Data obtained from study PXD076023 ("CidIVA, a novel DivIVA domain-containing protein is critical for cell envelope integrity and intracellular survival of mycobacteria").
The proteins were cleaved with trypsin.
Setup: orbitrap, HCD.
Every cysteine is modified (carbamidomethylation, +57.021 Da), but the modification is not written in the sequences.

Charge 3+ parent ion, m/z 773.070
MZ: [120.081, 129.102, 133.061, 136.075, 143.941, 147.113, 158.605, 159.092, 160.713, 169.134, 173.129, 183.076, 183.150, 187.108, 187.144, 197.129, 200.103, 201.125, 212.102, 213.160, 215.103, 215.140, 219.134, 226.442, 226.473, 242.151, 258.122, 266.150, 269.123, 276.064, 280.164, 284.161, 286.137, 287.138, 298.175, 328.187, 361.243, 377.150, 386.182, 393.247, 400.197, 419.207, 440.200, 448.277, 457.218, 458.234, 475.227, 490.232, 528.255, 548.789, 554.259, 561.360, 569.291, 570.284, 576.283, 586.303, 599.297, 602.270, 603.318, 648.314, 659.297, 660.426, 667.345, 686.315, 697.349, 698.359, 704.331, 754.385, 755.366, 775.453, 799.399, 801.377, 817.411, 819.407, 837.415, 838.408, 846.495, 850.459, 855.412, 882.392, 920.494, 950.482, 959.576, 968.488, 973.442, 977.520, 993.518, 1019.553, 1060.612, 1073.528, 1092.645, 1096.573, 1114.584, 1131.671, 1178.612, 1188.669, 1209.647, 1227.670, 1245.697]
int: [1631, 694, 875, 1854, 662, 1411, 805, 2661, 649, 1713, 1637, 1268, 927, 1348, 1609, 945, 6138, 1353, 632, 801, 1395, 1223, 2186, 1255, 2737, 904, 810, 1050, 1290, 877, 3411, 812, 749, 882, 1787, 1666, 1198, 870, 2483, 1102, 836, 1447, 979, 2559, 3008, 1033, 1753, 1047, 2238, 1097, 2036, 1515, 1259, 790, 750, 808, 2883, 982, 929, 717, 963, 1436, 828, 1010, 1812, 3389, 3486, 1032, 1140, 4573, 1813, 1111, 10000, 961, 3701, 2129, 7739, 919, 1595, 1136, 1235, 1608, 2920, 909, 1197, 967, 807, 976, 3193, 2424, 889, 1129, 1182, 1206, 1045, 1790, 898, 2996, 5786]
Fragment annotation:
- y1, 147.11
- y3, 361.24
- y4, 448.28
- y5, 561.36
- y6, 660.43
- y7, 775.45
- y8, 846.50
- y9, 959.58
- y10, 1060.61
- y11, 1131.67
- y12, 1188.67
- y13, 1245.70
- b2, 200.10
- b3, 386.18
- b4, 457.22
- b5, 528.26
- b6, 599.30
- b7, 698.36
- y1-H2O, 129.10
- y22-H2O(2+), 1114.58
- b2-NH3, 183.08
- internal AAV, 242.15
- internal AVD, 286.14
- internal DVL, 328.19
- internal WAAA, 400.20
- Imm-W, 159.09
Top candidate: AQWAAAVDCVGGATLADVLSTLK
Est. probability: 99%
Mods: only the fixed ones
Theoretical neutral mass: 2316.1784 Da
Matched intensity: 38%
Backbone bonds with an ion: 18 of 22
Observed mass: 2316.188 Da
Stretches of unproven order: A1-Q2, D8-V10, T21-L22